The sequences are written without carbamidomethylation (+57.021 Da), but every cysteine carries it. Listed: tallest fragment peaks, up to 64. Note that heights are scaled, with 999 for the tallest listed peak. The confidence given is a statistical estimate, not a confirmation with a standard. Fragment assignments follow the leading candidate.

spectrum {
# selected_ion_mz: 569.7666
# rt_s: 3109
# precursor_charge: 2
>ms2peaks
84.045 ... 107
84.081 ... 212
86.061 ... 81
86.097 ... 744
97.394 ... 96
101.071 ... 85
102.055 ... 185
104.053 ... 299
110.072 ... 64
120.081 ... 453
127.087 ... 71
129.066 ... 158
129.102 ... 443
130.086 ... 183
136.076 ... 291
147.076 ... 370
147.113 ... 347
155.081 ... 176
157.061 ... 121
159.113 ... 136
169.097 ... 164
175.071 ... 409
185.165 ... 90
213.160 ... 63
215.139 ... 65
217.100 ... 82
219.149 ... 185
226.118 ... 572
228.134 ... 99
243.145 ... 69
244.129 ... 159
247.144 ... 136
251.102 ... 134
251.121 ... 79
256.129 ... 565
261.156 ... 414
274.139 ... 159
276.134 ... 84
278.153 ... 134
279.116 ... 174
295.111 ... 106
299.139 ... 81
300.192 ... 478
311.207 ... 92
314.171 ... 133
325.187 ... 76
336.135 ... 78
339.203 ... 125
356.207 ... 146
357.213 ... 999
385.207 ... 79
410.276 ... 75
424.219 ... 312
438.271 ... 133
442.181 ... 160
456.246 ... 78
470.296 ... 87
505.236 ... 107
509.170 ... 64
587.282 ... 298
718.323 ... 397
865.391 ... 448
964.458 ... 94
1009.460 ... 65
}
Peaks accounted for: 84.08 [imm. K-NH3] | 104.05 [imm. M] | 120.08 [imm. F] | 129.10 [y1-H2O] | 130.09 [y1-NH3] | 136.08 [imm. Y] | 147.08 [a2] | 147.11 [y1] | 157.06 [b2-H2O] | 175.07 [b2] | 219.15 [int. VF-CO] | 243.15 [y2-H2O] | 244.13 [y2-NH3] | 247.14 [int. VF] | 251.12 [int. FM-CO] | 256.13 [b3-H2O] | 261.16 [y2] | 274.14 [b3] | 279.12 [int. FM] | 295.11 [int. MY] | 424.22 [y3] | 442.18 [int. FMY] | 587.28 [y4] | 718.32 [y5] | 865.39 [y6] | 964.46 [y7]
First choice: SSVFMYYNK (99%)
Chemical formula: C53H75N11O15S | Monoisotopic mass: 1137.5165 Da | Precursor error: +1.9 ppm | Explained intensity: 52% | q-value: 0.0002 | Organism: Porites lobata | Measured neutral mass: 1137.519 Da

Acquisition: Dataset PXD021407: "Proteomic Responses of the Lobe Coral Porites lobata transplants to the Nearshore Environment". Sample: Porites lobata. The proteins had been digested by trypsin. Acquisition: HCD on Q Exactive.